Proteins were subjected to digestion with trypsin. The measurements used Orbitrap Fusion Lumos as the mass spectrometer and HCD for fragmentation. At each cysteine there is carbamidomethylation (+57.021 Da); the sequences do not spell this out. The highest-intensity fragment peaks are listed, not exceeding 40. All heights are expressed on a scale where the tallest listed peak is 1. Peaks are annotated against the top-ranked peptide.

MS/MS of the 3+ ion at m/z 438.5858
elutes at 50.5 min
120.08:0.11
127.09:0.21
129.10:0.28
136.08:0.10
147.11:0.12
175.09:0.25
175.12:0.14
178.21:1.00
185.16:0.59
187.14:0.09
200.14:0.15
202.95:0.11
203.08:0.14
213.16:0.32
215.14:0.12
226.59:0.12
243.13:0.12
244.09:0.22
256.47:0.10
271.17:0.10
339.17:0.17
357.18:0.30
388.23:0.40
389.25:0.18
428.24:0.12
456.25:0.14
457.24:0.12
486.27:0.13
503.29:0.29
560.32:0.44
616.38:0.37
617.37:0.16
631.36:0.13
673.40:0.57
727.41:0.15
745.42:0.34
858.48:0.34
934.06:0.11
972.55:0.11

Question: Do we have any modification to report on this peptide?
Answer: The answer is yes: a diglycine remnant of ubiquitin on K9.

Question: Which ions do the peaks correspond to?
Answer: {"y1-H2O": 129.10, "y1": 147.11, "a2": 185.16, "b2": 213.16, "int(LEN-H2O)": 339.17, "int(LEN)": 357.18, "y2": 389.25, "b4": 456.25, "y3-NH3": 486.27, "y3": 503.29, "y4": 616.38, "y5-H2O": 727.41, "y5": 745.42, "y7": 972.55}

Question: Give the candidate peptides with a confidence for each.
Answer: VLENIELNK(gg)K
Confidence in the match: 99%

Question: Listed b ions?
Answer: b2 and b4.

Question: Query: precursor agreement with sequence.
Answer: Using the theoretical m/z of 438.5856, one obtains an error of +0.4 ppm.

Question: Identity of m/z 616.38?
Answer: m/z 616.38, ion y4, the last 4 residues (LNKK), charge 1+.

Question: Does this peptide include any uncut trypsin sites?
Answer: No.